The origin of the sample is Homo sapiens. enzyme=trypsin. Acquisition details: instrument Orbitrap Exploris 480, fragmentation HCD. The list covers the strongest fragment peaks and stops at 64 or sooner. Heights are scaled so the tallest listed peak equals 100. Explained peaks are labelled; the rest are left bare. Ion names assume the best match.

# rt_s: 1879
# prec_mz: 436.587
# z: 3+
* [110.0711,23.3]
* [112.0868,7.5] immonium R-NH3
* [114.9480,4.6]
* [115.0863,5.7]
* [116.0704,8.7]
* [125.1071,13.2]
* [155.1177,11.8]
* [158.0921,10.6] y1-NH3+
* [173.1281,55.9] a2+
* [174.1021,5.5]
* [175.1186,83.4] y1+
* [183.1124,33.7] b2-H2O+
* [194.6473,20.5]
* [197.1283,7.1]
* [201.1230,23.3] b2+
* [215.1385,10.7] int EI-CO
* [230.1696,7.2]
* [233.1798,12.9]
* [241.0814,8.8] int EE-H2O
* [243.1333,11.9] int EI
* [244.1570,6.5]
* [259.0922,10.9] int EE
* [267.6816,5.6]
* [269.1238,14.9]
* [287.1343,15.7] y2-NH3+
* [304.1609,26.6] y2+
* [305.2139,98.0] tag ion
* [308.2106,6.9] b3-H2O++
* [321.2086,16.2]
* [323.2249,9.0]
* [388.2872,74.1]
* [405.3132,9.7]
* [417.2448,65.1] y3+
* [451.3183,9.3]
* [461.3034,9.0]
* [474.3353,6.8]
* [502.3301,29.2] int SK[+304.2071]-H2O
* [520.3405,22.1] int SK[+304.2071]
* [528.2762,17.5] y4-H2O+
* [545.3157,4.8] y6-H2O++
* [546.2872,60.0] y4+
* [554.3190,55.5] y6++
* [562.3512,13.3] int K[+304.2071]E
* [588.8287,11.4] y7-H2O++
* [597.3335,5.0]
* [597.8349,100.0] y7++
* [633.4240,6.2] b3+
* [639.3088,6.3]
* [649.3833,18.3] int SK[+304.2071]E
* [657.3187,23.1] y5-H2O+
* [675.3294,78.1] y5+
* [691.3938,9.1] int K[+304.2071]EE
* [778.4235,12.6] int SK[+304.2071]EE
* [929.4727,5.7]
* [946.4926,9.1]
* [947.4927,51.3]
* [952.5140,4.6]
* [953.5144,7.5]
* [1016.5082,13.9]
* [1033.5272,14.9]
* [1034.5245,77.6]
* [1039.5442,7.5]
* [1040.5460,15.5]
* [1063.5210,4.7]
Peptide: LSK[+304.2071]EEIER
Confidence in the match: confident, 99%
Modifications: a TMTpro tag on K3 | Calculated monoisotopic mass: 1306.7417 Da | Intensity explained: 65% | Bonds covered: 7 of 7 | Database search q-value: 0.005 | Observed mass: 1306.739 Da